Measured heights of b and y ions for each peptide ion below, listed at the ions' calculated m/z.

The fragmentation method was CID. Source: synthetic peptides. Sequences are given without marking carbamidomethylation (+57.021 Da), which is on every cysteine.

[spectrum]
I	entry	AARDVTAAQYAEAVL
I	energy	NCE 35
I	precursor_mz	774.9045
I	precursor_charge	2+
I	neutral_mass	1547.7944
# m/z|Relative intensity|Ion
299.183|1|b3
414.210|2|b4
431.250|1|y4
502.287|2|y5
513.278|3|b5
524.265|2|b10^2+
559.783|3|b11^2+
614.326|3|b6
624.304|20|b12^2+
659.823|100|b13^2+
665.350|7|y6
685.363|6|b7
709.357|97|b14^2+
756.400|8|b8
793.409|2|y7
864.446|2|y8
884.458|12|b9
1036.531|1|y10
1047.522|8|b10
1118.559|5|b11
1247.601|4|b12
1318.639|6|b13

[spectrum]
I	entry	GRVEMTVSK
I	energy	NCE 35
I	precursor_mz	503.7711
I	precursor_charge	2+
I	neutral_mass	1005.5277
# m/z|Relative intensity|Ion
147.113|4|y1
214.130|4|b2
234.145|45|y2
313.198|1|b3
333.213|8|y3
337.668|3|b6^2+
347.676|1|y6^2+
387.202|2|b7^2+
430.718|10|b8^2+
434.261|7|y4
442.241|18|b4
475.260|3|y8^2+
565.301|14|y5
573.281|8|b5
674.329|25|b6
694.344|5|y6
773.397|100|b7
793.412|12|y7
860.429|45|b8

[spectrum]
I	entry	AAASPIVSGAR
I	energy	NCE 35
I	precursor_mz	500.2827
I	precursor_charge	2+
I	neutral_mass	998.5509
# m/z|Relative intensity|Ion
143.081|2|b2
175.119|10|y1
214.119|8|b3
246.156|2|y2
301.151|35|b4
303.178|8|y3
350.211|26|y7^2+
390.210|16|y4
393.727|22|y8^2+
398.203|6|b5
429.246|26|y9^2+
464.764|6|y10^2+
489.278|28|y5
511.287|3|b6
602.362|6|y6
610.356|9|b7
697.388|5|b8
699.415|100|y7
786.447|19|y8
825.446|4|b10
857.484|16|y9

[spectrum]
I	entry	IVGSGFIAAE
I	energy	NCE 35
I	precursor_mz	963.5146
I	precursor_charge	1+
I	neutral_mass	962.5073
# m/z|Relative intensity|Ion
403.219|4|y4
550.287|3|y5
561.303|20|b6
607.309|2|y6
674.387|45|b7
694.341|6|y7
745.424|70|b8
751.362|46|y8
816.461|100|b9
850.430|3|y9

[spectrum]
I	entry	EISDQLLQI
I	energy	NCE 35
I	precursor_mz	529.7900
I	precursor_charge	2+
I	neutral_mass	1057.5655
# m/z|Relative intensity|Ion
243.134|17|b2
260.160|21|y2
330.166|2|b3
373.245|28|y3
445.193|3|b4
486.329|24|y4
573.251|5|b5
614.387|3|y5
686.336|24|b6
729.414|5|y6
799.420|100|b7
816.446|7|y7
927.478|50|b8
929.530|3|y8

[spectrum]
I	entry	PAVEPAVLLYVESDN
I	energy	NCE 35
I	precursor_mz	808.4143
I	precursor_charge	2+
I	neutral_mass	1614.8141
# m/z|Relative intensity|Ion
268.166|4|b3
335.120|5|y3
397.208|9|b4
464.162|11|y4
563.231|37|y5
565.298|5|b6
664.366|90|b7
726.294|87|y6
777.451|65|b8
839.378|49|y7
890.535|100|b9
952.462|74|y8
1051.531|6|y9
1053.598|51|b10
1152.666|29|b11
1219.620|10|y11
1281.709|9|b12
1348.663|11|y12
1368.741|2|b13

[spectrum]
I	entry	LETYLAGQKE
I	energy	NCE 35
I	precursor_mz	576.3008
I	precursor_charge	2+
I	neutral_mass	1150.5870
# m/z|Relative intensity|Ion
243.134|44|b2
276.155|18|y2
344.182|17|b3
404.214|6|y3
455.237|17|y8^2+
461.235|62|y4
502.774|12|b9^2+
507.245|9|b4
519.759|3|y9^2+
532.273|60|y5
620.329|26|b5
645.357|29|y6
691.366|50|b6
748.388|4|b7
808.420|27|y7
876.446|26|b8
909.468|100|y8
1004.541|23|b9
1038.510|4|y9

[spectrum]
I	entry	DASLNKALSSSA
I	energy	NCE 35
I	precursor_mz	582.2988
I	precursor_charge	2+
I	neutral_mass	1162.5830
# m/z|Relative intensity|Ion
177.087|7|y2
187.071|7|b2
264.119|9|y3
274.103|5|b3
315.166|13|b6^2+
351.151|32|y4
387.187|4|b4
445.751|2|y9^2+
450.743|4|b9^2+
464.235|11|y5
489.267|13|y10^2+
494.259|5|b10^2+
501.230|5|b5
524.785|5|y11^2+
535.272|9|y6
537.775|28|b11^2+
629.325|6|b6
663.367|7|y7
700.362|12|b7
777.410|28|y8
813.446|100|b8
890.494|7|y9
900.479|28|b9
977.526|12|y10
987.511|20|b10

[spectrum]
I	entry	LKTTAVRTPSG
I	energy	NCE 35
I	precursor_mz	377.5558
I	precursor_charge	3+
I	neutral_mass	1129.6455
# m/z|Relative intensity|Ion
163.071|2|y2
242.186|3|b2
258.163|8|b5^2+
260.124|2|y3
307.697|10|b6^2+
308.674|6|y6^2+
343.234|11|b3
344.193|3|y7^2+
361.172|3|y4
385.748|3|b7^2+
436.272|11|b8^2+
445.241|1|y9^2+
484.798|8|b9^2+
509.288|3|y10^2+
515.319|9|b5
517.273|15|y5
528.314|100|b10^2+
616.341|6|y6

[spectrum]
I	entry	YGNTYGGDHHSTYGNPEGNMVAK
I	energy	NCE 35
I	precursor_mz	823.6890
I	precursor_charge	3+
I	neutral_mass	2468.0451
# m/z|Relative intensity|Ion
317.218|2|y3
335.135|5|b3
374.687|1|y7^2+
423.213|15|y8^2+
436.183|5|b4
448.259|2|y4
480.234|2|y9^2+
551.720|3|b10^2+
562.302|2|y5
590.277|2|y11^2+
595.237|7|b11^2+
599.246|5|b5
619.323|17|y6
640.801|1|y12^2+
645.760|10|b12^2+
656.267|1|b6
684.317|2|y13^2+
713.289|9|b7
727.292|20|b13^2+
748.366|8|y7
752.846|8|y14^2+
755.803|18|b14^2+
812.824|52|b15^2+
828.316|3|b8
845.419|93|y8
861.351|5|b16^2+
878.889|4|y16^2+
907.400|13|y17^2+
925.872|10|b17^2+
935.910|100|y18^2+
954.383|2|b18^2+
959.461|13|y9
965.375|4|b9
1011.404|7|b19^2+
1016.483|33|y10
1017.442|84|y19^2+
1067.966|34|y20^2+
1076.924|12|b20^2+
1102.434|5|b10
1124.987|9|y21^2+
1126.458|12|b21^2+
1153.498|18|y22^2+
1161.977|16|b22^2+
1179.546|13|y11
1189.466|3|b11
1280.594|8|y12
1290.513|3|b12
1367.626|9|y13
1504.685|1|y14
1510.598|1|b14
1624.641|4|b15

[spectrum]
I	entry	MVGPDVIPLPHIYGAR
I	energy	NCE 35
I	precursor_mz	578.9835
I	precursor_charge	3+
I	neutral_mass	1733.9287
# m/z|Relative intensity|Ion
231.116|6|b2
288.138|3|b3
407.222|6|y7^2+
466.241|2|y4
500.217|1|b5
512.290|20|y9^2+
568.832|14|y10^2+
599.286|2|b6
618.367|5|y11^2+
675.880|5|y12^2+
712.370|2|b7
724.406|17|y13^2+
752.917|100|y14^2+
802.451|6|y15^2+
813.437|3|y7
1023.573|12|y9

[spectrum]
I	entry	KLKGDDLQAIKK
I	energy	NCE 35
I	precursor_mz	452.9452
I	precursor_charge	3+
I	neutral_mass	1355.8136
# m/z|Relative intensity|Ion
147.113|6|y1
242.186|12|b2
271.668|2|b5^2+
275.208|6|y2
294.197|8|y5^2+
329.182|6|b6^2+
350.739|78|y6^2+
370.281|6|b3
385.724|12|b7^2+
388.292|10|y3
408.253|22|y7^2+
427.303|4|b4
459.329|29|y4
485.272|8|b9^2+
494.277|14|y9^2+
541.814|4|b10^2+
542.330|12|b5
558.325|31|y10^2+
587.388|18|y5
605.861|24|b11^2+
614.867|100|y11^2+
657.357|27|b6
700.472|2|y6
770.441|6|b7
987.547|4|y9
1082.620|6|b10